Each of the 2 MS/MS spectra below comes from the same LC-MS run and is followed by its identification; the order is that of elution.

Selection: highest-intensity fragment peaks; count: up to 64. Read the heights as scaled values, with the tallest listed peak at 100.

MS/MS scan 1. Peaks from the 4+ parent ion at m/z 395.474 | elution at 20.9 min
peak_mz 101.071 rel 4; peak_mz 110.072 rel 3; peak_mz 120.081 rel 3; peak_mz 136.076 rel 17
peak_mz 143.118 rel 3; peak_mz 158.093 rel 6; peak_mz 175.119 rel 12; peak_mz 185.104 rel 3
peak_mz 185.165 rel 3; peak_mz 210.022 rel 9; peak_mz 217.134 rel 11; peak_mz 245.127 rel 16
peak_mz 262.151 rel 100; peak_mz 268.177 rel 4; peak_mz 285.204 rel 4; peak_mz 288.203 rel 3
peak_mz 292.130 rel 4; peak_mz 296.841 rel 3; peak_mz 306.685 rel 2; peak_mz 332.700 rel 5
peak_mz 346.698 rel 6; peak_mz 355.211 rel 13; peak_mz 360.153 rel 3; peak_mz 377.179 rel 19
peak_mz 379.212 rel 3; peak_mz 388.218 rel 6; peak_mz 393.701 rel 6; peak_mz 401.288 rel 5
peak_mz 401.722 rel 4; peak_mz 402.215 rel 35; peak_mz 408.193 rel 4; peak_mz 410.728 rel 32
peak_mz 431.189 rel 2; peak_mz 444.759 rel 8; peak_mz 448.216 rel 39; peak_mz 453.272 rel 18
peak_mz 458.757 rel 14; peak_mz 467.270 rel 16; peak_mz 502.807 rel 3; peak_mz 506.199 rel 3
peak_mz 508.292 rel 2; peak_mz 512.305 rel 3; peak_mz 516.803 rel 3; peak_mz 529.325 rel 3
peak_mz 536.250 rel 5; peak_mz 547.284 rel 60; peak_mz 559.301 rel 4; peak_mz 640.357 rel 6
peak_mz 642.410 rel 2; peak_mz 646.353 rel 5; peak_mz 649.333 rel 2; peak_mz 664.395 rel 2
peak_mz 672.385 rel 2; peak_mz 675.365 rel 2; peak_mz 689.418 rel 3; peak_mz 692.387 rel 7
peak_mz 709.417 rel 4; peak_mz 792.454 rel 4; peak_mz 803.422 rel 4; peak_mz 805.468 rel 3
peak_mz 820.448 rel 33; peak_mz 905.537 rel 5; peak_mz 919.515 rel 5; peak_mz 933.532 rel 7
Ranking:
* KRPFYQIVVADSR, 99%
Share of listed intensity explained: 78%
Protein: Small ribosomal subunit protein bS16 (rpsP, Q9KUG0)
Species: Vibrio cholerae
Fragment ions:
- y2, 262.151
- y5, 547.284
- y4, 448.216
- b6-NH3²⁺, 402.215
- b6, 820.448
- b6²⁺, 410.728
- y3, 377.179
- immonium Y, 136.076
- y2-NH3, 245.127
- b7²⁺, 467.270
- b7-NH3²⁺, 458.757
- y1, 175.119
- b7, 933.532
- b5, 692.387
- b5²⁺, 346.698
- y1-NH3, 158.093
- a7, 905.537
- y6, 646.353
- PFYQ internal, 536.250
- a6, 792.454
- b2, 285.204
- b2-NH3, 268.177
- b6-H2O²⁺, 401.722
- immonium Q, 101.071
- YQ internal, 292.130
- PFY internal, 408.193
- b6-NH3, 803.422
- b8²⁺, 516.803
- y3-NH3, 360.153
- immonium F, 120.081
- b4, 529.325
- y4-NH3, 431.189
- b5-NH3, 675.365
- b8-NH3²⁺, 508.292
- PFYQI internal, 649.333
- a5, 664.395

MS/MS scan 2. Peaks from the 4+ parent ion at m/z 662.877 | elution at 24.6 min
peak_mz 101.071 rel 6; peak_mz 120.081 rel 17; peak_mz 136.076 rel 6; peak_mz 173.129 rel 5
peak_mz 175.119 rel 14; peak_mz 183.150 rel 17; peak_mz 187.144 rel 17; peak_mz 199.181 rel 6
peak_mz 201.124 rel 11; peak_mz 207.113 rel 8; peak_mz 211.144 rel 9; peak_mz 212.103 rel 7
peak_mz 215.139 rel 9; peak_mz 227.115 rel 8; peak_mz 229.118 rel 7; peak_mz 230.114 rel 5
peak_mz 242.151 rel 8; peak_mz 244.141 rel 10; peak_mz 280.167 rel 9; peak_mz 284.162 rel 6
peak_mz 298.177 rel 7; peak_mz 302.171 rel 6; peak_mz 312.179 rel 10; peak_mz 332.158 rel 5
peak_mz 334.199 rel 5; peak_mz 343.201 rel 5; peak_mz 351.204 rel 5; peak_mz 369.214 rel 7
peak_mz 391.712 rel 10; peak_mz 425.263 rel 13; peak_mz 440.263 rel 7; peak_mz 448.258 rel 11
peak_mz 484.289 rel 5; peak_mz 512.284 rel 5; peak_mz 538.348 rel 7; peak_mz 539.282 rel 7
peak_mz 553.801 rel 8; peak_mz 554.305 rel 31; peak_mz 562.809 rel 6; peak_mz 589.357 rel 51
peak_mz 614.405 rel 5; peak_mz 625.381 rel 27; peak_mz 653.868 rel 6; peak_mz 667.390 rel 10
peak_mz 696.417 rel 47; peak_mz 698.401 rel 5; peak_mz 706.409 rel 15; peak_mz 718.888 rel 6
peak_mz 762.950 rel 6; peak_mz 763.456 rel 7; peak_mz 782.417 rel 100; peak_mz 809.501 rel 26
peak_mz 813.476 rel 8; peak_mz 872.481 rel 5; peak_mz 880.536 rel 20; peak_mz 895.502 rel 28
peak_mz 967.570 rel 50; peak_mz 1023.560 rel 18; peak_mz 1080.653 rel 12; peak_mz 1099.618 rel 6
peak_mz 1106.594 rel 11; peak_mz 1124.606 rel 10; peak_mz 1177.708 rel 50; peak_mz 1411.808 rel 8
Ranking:
* SRPVNLDLQTISFPISAIASILHR, 99%
Share of listed intensity explained: 93%
Protein: Succinate dehydrogenase cytochrome b556 subunit (VC_2091, Q9KQA9)
Species: Vibrio cholerae
Fragment ions:
- b7, 782.417
- y11²⁺, 589.357
- y11, 1177.708
- y9, 967.570
- y6, 696.417
- b5, 554.305
- b8, 895.502
- y5, 625.381
- y7, 809.501
- y8, 880.536
- b9, 1023.560
- PI-CO internal, 183.150
- TI-CO internal, 187.144
- immonium F, 120.081
- y13²⁺, 706.409
- y1, 175.119
- y3, 425.263
- y10, 1080.653
- b10-H2O, 1106.594
- b8²⁺, 448.258
- IS internal, 201.124
- b7²⁺, 391.712
- b6, 667.390
- y2, 312.179
- b10, 1124.606
- b2, 244.141
- PI internal, 211.144
- TI internal, 215.139
- PIS-H2O internal, 280.167
- y15²⁺, 813.476
- b10-H2O²⁺, 553.801
- LQ internal, 242.151
- b2-NH3, 227.115
- y13, 1411.808
- y14²⁺ 13C, 763.456
- b4, 440.263
- y4, 538.348
- LD internal, 229.118
- PISA internal, 369.214
- QT-H2O internal, 212.103
- PIS internal, 298.177
- PVNLD internal, 539.282
- immonium Q, 101.071
- b10²⁺, 562.809
- TIS internal, 302.171
- TIS-H2O internal, 284.162
- y14²⁺, 762.950
- y9²⁺, 484.289
- b9²⁺, 512.284
- b6²⁺, 334.199
- IS-CO internal, 173.129
- LQT internal, 343.201
- QT internal, 230.114

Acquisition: Sample origin: Vibrio cholerae O1 biovar El Tor str. N16961. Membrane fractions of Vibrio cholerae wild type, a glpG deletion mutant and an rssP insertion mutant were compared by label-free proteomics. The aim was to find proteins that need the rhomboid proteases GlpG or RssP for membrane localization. Experimental condition: strain: N16961; material: membrane fraction; fraction: gel band 10. The digesting enzyme was trypsin. Spectrometer: Orbitrap Fusion Lumos.